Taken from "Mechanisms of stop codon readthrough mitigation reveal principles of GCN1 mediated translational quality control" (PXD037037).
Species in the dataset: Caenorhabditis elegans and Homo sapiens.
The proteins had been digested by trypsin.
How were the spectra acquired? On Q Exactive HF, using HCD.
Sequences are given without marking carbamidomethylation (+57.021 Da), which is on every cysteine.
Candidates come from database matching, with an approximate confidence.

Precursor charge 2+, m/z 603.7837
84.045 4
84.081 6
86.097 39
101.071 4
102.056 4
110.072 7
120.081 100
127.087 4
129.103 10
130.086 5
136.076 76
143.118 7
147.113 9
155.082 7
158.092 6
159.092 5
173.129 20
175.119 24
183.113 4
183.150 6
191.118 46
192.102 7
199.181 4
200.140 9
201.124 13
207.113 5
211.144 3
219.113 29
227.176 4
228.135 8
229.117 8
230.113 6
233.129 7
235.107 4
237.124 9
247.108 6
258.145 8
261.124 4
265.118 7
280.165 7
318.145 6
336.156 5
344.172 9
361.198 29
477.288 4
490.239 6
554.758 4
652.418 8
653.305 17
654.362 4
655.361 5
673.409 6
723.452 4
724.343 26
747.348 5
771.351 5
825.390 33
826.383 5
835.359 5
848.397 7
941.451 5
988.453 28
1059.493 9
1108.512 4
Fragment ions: 175.119 -> y1 +R | 361.198 -> y2 +W | 490.239 -> y3 +E | 653.305 -> y4 +Y | 724.343 -> y5 +A | 825.390 -> y6 +T | 988.453 -> y7 +Y | 1059.493 -> y8 +A | 219.113 -> b2 +FA | 158.092 -> y1-NH3 | 344.172 -> y2-NH3 | 191.118 -> a2 | 207.113 -> AY-CO internal | 235.107 -> AY internal | 237.124 -> YT-CO internal | 247.108 -> YT-H2O internal | 265.118 -> YT internal | 318.145 -> AYT-H2O internal | 336.156 -> AYT internal | 84.045 -> imm. E-H2O | 102.056 -> imm. E | 120.081 -> imm. F | 136.076 -> imm. Y | 159.092 -> imm. W
Top hit: FAYTAYEWR
Posterior probability: 99%
Modified residues: none
Explained intensity: 63%
Cleavages seen: 8 of 8
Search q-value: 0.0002
Species: Caenorhabditis elegans
Neutral mass: 1205.553 Da